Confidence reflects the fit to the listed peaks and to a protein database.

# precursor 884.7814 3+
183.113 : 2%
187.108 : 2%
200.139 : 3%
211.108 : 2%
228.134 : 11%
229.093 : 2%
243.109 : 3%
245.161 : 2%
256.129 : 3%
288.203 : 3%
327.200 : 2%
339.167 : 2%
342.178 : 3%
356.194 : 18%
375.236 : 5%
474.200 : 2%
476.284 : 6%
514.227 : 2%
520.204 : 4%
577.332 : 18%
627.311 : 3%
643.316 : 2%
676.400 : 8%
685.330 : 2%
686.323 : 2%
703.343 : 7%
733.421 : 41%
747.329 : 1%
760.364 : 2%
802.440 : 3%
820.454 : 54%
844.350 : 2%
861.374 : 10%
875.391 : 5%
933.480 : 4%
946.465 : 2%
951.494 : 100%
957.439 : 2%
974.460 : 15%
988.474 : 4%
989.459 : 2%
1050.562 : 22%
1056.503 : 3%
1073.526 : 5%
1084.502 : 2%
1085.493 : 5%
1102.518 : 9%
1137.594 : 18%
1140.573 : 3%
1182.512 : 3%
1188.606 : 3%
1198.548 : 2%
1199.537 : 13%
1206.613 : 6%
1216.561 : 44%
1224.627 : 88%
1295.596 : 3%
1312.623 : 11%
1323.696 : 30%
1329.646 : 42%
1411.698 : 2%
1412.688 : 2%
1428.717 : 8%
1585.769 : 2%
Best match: LNQPSYGDLNNLVSSVMSGVTTSLR
Probability correct: 99%
Modifications: none
Elemental formula: C112H186N32O40S
Calculated mass: 2651.3225 Da
Precursor error: -0.0 ppm
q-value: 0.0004
Source protein: Tubulin beta chain (TUB2, P02557)
Taxon: Saccharomyces cerevisiae
Neutral mass: 2651.322 Da
Stretches of unproven order: L1-N2, P4-Y6, L24-R25
Peak identities: 187.11 = internal-VS, 200.14 = a2+, 211.11 = b2-NH3+, 228.13 = b2+, 229.09 = internal-NN, 243.11 = internal-NQ, 288.20 = y2+, 339.17 = b3-NH3+, 342.18 = internal-LNN, 356.19 = b3+, 375.24 = y3+, 476.28 = y4+, 520.20 = internal-PSYGD, 577.33 = y5+, 676.40 = y6+, 685.33 = b6-H2O+, 703.34 = b6+, 733.42 = y7+, 760.36 = b7+, 802.44 = y8-H2O+, 820.45 = y8+, 875.39 = b8+, 933.48 = y9-H2O+, 951.49 = y9+, 988.47 = b9+, 1050.56 = y10+, 1084.50 = b10-H2O+, 1085.49 = b10-NH3+, 1102.52 = b10+, 1137.59 = y11+, 1140.57 = y22-NH3++, 1198.55 = b11-H2O+, 1199.54 = b11-NH3+, 1206.61 = y12-H2O+, 1216.56 = b11+, 1224.63 = y12+, 1312.62 = b12-NH3+, 1323.70 = y13+, 1329.65 = b12+, 1411.70 = b13-NH3+, 1428.72 = b13+

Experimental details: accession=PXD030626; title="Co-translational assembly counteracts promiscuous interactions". Material from Saccharomyces cerevisiae was analysed. The proteins had been digested by trypsin. The data come from Orbitrap Fusion Lumos. Where isotope peaks gave a fragment's charge, it was converted to its singly charged m/z.